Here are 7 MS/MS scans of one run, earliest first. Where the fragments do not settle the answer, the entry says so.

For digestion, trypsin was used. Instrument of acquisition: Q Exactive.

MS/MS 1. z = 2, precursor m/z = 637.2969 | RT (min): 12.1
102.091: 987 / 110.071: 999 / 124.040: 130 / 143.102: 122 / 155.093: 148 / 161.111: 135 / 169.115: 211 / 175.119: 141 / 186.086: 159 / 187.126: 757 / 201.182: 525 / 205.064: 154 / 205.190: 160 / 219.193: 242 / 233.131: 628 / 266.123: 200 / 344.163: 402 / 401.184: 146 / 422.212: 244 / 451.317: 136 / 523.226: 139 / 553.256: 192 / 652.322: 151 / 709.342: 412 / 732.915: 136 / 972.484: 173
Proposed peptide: unidentified

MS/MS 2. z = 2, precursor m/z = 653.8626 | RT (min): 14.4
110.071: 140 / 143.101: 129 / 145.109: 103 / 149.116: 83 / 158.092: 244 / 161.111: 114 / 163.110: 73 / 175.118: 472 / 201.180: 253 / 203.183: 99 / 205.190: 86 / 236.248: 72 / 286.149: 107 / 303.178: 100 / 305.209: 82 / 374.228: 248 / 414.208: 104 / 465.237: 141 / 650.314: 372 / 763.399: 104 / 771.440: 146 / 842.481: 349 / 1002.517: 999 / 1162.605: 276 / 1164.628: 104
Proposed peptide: none found

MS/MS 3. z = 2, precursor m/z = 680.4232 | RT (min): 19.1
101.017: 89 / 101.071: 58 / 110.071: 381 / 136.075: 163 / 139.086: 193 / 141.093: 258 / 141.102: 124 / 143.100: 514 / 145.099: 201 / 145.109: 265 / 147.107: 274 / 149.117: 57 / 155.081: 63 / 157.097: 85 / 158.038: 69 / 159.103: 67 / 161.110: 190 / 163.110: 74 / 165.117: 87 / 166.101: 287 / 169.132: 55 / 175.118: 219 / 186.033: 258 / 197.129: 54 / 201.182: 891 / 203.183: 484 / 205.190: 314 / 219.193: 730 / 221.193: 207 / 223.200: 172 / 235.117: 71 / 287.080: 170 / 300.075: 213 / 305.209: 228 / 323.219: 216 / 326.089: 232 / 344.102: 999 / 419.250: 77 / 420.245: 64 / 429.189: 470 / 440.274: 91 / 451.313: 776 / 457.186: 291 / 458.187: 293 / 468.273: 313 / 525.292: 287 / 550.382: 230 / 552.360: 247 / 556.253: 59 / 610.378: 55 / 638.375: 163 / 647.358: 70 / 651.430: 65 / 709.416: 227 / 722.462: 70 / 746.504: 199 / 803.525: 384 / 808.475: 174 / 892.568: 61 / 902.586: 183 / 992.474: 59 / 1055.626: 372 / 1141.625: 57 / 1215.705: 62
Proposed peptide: [iTRAQ8plex]-YGALVTK[iTRAQ8plex] (possible, 45%) / [iTRAQ8plex]-YGLAVTK[iTRAQ8plex] (unlikely, 20%)
Two adjacent residues could be the other way round.
Peaks accounted for for the first candidate: 451.313 is y_1; 468.273 is b_1; 525.292 is b_2; 552.360 is y_2; 305.209 is intact tag; 709.416 is b_4; 746.504 is y_4-18; 808.475 is b_5; 136.075 is Y immonium; 440.274 is a_1; 651.430 is y_3; 892.568 is y_6

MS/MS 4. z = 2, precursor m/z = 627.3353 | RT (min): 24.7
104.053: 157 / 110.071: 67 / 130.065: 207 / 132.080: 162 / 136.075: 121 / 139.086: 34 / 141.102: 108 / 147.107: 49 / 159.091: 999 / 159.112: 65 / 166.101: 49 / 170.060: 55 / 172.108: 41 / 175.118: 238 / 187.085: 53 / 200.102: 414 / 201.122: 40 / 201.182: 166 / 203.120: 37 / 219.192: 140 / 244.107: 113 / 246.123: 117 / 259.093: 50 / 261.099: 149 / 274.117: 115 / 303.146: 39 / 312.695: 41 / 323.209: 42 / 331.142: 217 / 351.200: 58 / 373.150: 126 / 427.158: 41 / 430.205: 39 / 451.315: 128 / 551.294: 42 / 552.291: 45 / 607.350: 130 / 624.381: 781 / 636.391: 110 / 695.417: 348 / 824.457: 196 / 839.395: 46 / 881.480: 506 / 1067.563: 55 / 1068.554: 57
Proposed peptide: none found

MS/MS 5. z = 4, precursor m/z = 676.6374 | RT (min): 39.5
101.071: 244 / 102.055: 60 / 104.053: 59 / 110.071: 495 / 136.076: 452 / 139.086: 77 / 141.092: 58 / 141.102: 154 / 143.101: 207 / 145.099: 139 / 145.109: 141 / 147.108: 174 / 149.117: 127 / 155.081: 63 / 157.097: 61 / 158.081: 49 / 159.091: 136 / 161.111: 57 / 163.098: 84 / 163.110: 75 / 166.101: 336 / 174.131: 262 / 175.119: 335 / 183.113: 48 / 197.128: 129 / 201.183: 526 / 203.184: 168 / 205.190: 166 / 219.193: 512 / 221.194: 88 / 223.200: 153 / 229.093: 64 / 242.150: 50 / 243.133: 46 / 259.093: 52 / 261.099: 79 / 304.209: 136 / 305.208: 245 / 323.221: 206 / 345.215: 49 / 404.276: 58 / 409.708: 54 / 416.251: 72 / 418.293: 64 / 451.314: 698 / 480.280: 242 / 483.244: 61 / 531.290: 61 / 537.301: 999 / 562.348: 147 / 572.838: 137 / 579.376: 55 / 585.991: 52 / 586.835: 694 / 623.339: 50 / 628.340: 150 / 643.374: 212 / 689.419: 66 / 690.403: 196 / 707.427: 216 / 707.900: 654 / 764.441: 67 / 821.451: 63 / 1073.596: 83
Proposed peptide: [iTRAQ8plex]-RGELAQNVIELNNQIQQK[iTRAQ8plex] (confident, 99%)
Chemical formula: C102[13C]14H199N35[15N]2O36 | Monoisotopic mass: 2702.5289 Da | Explained intensity: 43% | Bond coverage: 11 of 17 | Source protein: APG16-like 1 (ATG16L1, A0A5B9G7G9) | Organism: Ctenopharyngodon idella
Peaks accounted for: 537.301 is b_7^2; 451.314 is y_1; 586.835 is b_8^2; 707.900 is b_10^2; 305.208 is intact tag; 101.071 is Q immonium; 480.280 is b_6^2; 707.427 is y_3; 643.374 is b_9^2; 690.403 is y_3-17; 562.348 is y_2-17; 1073.596 is b_7; 416.251 is b_5^2; 764.441 is b_11^2; 689.419 is y_3-18; 821.451 is b_12^2; 102.055 is E immonium; 579.376 is y_2

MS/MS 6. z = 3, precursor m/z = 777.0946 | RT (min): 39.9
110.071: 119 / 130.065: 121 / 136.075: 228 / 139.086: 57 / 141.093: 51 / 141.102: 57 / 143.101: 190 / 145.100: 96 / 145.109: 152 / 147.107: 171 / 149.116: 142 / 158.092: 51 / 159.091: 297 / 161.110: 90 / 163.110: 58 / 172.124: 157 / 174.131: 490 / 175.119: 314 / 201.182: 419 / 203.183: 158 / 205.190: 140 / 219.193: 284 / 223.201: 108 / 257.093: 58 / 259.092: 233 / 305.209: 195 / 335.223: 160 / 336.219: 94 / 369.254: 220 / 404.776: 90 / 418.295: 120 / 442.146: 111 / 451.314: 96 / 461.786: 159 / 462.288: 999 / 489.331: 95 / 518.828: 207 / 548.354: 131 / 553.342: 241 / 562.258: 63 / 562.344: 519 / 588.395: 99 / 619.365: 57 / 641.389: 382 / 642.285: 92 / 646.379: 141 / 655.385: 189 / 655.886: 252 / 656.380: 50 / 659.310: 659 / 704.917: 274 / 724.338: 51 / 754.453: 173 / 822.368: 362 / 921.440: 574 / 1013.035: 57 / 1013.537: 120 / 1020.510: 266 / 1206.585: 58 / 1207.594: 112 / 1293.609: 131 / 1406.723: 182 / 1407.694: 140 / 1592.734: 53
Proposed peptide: [iTRAQ8plex]-LAVAK[iTRAQ8plex]DRMMLQEC[Carbamidomethyl]R (possible, 40%) / [iTRAQ8plex]-K[iTRAQ8plex]ADLDPEM[Oxidation]PAEGK[iTRAQ8plex] (unlikely, 10%)
More than one sequence is compatible with the scan.
Peaks accounted for for the first candidate: 175.119 is y_1; 305.209 is intact tag; 418.295 is b_1; 588.395 is b_3; 489.331 is b_2; 562.258 is y_8^2; 158.092 is y_1-17

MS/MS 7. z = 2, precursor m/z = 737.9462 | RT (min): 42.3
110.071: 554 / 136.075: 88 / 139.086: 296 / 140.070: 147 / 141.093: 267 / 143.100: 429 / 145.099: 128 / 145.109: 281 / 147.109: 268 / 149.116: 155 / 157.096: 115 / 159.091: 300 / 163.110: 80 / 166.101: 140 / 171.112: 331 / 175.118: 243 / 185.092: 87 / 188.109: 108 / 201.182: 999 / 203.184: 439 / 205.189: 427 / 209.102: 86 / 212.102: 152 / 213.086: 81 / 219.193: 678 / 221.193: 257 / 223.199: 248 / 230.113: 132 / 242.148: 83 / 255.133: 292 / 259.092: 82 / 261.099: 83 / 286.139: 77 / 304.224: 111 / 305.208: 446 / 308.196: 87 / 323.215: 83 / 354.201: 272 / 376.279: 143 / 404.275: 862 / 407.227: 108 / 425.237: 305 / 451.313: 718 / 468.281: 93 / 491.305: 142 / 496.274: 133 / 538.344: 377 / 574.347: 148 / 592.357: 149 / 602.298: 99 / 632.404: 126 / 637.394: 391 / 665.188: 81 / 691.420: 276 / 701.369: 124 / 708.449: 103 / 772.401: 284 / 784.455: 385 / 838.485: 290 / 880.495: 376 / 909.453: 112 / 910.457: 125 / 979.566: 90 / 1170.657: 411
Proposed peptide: [iTRAQ8plex]-VSTVFWK[iTRAQ8plex] (likely, 75%)
Peaks accounted for: 404.275 is b_1; 451.313 is y_1; 305.208 is intact tag; 637.394 is y_2; 784.455 is y_3; 159.091 is W immonium; 838.485 is b_5; 691.420 is b_4; 592.357 is b_3; 574.347 is b_3-18; 376.279 is a_1; 491.305 is b_2